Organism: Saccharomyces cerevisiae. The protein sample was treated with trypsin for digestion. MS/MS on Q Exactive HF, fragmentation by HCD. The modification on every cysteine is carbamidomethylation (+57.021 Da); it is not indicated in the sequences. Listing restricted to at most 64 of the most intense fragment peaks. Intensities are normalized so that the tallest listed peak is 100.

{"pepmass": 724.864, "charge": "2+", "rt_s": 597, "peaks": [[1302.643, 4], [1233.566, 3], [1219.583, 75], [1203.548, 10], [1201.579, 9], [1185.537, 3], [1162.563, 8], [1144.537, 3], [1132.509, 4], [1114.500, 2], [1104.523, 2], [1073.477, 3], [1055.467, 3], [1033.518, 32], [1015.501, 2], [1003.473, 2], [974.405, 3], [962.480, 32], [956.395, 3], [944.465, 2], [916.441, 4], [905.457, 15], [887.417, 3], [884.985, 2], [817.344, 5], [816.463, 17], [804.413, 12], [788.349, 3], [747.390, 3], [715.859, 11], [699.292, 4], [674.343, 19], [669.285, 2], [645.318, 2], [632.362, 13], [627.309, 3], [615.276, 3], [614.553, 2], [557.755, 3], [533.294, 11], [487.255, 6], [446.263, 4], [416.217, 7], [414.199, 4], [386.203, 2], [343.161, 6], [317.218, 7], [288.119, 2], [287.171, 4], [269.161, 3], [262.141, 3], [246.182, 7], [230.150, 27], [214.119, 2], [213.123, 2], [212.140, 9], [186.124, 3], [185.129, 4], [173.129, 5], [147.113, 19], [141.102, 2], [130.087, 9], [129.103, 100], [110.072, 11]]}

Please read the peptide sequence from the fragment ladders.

Converting the precursor at m/z 724.864 (2+) to neutral mass gives 1447.713 Da.

y series read C-terminus first; origin at water plus a proton (19.018):
y1 147.113: +128.095 = K
y2 246.182: +99.069 = V
y3 317.218: +71.036 = A
y4 446.263: +129.045 = E
y5 533.294: +87.031 = S
y6 632.362: +99.068 = V
y7 747.390: +115.028 = D
y8 804.413: +57.023 = G
y9 905.457: +101.044 = T
y10 962.480: +57.023 = G
y11 1033.518: +71.038 = A
y12 1162.563: +129.045 = E
y13 1219.583: +57.020 = G
Mass difference, last y ion to MH+: 229.14 = a gap that may be K + T (this step gives no order)

For the b series, read from the N-terminus and start from a proton (1.007):
b2 230.150: +229.143 = a gap that may be K + T (this step gives no order)
b3 287.171: +57.021 = G
b4 416.217: +129.046 = E
b5 487.255: +71.038 = A
b7 645.318: +158.063 = a gap that may be A + S, or G + T (this step gives no order)
b ion 916.441: +271.123 = a gap that may be D + R (this step gives no order)
b ion 1003.473: +87.032 = S
b ion 1132.509: +129.036 = E
b ion 1203.548: +71.039 = A
From: last b ion; to: whole peptide (MH+ - H2O); difference: 227.16 = a gap that may be K + V (this step gives no order)

Result: <gap 229.143>GEAGTGDVSEAVK, incomplete where a mass is shown.

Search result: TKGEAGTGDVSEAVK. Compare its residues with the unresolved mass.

The gap of 229.143 is TK, calculated 229.143.
Its calculated mass is 1447.715 Da, and the precursor gives 1447.713.

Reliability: 99%
Fragment matches:
y(1)-18	129.103
y(1)-17	130.087
y(1)	147.113
int. KG	186.124
b(2)-18	212.140
b(2)-17	213.123
b(2)	230.150
y(2)	246.182
b(3)-18	269.161
b(3)	287.171
int. SEA	288.119
y(3)	317.218
b(8)-17^2	343.161
int. KGEA	386.203
b(4)	416.217
y(4)	446.263
b(5)	487.255
y(5)	533.294
b(12)-18^2	557.755
b(7)-18	627.309
y(6)	632.362
b(7)	645.318
y(14)^2	674.343
precursor-18^2	715.859
y(7)	747.390
y(8)	804.413
y(9)	905.457
b(10)	916.441
y(10)-18	944.465
y(10)	962.480
b(11)	1003.473
y(11)-18	1015.501
y(11)	1033.518
a(12)	1104.523
b(12)-18	1114.500
b(12)	1132.509
y(12)-18	1144.537
y(12)	1162.563
b(13)-18	1185.537
y(13)-18	1201.579
b(13)	1203.548
y(13)	1219.583